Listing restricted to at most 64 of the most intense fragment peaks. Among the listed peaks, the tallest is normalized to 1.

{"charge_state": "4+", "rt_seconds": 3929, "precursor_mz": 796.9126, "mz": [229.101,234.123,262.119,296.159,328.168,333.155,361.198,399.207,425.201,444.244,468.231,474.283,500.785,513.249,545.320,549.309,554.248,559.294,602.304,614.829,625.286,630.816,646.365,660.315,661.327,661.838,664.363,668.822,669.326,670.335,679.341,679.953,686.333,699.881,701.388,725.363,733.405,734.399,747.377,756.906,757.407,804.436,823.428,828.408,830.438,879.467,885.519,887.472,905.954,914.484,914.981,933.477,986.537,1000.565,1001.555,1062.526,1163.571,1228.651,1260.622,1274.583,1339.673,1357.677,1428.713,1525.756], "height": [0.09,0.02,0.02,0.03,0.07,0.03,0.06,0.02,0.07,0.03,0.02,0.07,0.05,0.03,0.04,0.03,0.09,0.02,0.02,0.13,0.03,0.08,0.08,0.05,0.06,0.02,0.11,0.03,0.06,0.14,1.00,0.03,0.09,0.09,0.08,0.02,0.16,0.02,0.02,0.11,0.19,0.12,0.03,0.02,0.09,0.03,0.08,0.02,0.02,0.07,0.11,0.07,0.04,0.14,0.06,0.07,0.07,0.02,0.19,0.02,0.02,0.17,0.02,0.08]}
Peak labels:
y2 +WR: 361.198
y3 +I: 474.283
y4 +A: 545.320
y5 +T: 646.365
y6 +S: 733.405
y7 +A: 804.436
y8 +E: 933.477
y9 +E: 1062.526
y10 +T: 1163.571
y11 +P: 1260.622
y11^2+: 630.816
y12 +P: 1357.677
y12^2+: 679.341
y13 +A: 1428.713
y14 +P: 1525.756
b5: 602.304
b8 +TLA: 887.472
b8^2+: 444.244
b9 +L: 1000.565
b9^2+: 500.785
b10^2+ +P: 549.309
b11 +M: 1228.651
b11^2+: 614.829
b12^2+ +V: 664.363
b13^2+ +A: 699.881
b14^2+ +N: 756.906
b15^2+ +F: 830.438
b17^2+ +PA: 914.484
y12-H2O: 1339.673
y12-H2O^2+: 670.335
y15-NH3^2+: 828.408
b6-NH3: 686.333
PM internal: 229.101
NF-CO internal: 234.123
NF internal: 262.119
PPT internal: 296.159
PMV internal: 328.168
ANF internal: 333.155
PMVA internal: 399.207
PPTE internal: 425.201
PMVAN internal: 513.249
PPTEE internal: 554.248
PPTEEA internal: 625.286
PMVANF internal: 660.315
b14^2+ 13C: 757.407
b17^2+ 13C: 914.981
Hits:
1. RK[Methyl]GMDTLALPMVANFPAPPTEEASTAIWR | 0.50
2. RKGMD[Methyl]TLALPMVANFPAPPTEEASTAIWR | 0.30
3. R[Methyl]KGMDTLALPMVANFPAPPTEEASTAIWR | 0.10
Taxon: Caulobacter vibrioides
Neutral mass: 3183.621 Da

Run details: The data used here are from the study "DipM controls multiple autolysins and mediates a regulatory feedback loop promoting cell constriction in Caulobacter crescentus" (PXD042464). The sample derives from Caulobacter vibrioides. Experimental condition: strain: NA1000 derivative; material: cells; extract: anti-FLAG co-immunoprecipitation after formaldehyde crosslinking. Proteolysis: trypsin. Precursors were fragmented using HCD; instrument: Q Exactive Plus.